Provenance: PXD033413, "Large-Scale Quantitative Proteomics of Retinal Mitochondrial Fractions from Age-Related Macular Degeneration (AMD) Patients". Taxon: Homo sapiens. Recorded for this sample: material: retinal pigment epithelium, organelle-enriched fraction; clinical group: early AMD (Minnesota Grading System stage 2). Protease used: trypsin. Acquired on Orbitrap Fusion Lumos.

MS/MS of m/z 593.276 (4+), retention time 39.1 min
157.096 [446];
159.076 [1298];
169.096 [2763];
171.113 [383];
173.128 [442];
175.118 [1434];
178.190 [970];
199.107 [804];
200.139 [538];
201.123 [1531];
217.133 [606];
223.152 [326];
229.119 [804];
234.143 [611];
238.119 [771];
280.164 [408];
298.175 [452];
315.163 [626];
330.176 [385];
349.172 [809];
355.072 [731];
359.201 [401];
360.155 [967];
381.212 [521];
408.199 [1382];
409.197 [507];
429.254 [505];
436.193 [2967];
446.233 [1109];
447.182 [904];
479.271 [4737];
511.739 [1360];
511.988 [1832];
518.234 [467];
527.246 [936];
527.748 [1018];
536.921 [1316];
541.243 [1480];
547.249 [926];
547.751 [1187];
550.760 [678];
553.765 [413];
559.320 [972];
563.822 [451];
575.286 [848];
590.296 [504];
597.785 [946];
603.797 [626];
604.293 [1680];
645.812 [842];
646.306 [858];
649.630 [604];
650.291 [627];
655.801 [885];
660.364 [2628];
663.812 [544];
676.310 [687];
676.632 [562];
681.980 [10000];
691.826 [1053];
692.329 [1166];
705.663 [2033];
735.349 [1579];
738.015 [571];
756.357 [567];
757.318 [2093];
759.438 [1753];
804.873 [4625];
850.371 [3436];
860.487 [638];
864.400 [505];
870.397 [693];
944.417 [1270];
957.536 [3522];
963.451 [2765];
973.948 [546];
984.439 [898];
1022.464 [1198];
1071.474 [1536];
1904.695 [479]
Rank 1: ASPAPGSGHPEGPGAHLDMNSLDR
Reliability: confident
PTMs: none
Formula: C98H152N32O35S
Monoisotopic mass: 2369.0819 Da
Intensity explained: 43%
Bond coverage: 14 of 23
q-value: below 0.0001
Protein match: Mitochondrial import receptor subunit TOM70 (TOMM70, O94826)
Protein positions: 90-113
Species: Homo sapiens
Order not fixed by the main ion series: A1-S2, G6-H9, G12-A15, N20-S21, L22-D23
Fragment assignments: {"159.076": "b2", "175.118": "y1", "238.119": "b3-H2O", "315.163": "NSL internal", "360.155": "LDM internal", "436.193": "PGSGH internal", "536.921": "y15+++", "550.760": "y9++", "604.293": "y5", "649.630": "y19+++", "681.980": "y20+++", "691.826": "y13++", "692.329": "y13++ M+1", "705.663": "y21+++", "735.349": "y6", "738.015": "y22+++", "756.357": "y14++", "804.873": "y15++", "850.371": "y7", "864.400": "y16-H2O++", "963.451": "y8", "973.948": "y19++", "984.439": "b21++", "1022.464": "y20++"}
Further peaks fit a co-eluting peptide: VEPTVTISPSR [z=2] - b2 229.119, y3 359.201, y4 446.233, y5 559.320, y6 660.364, y7 759.438, y8 860.487, y9 957.536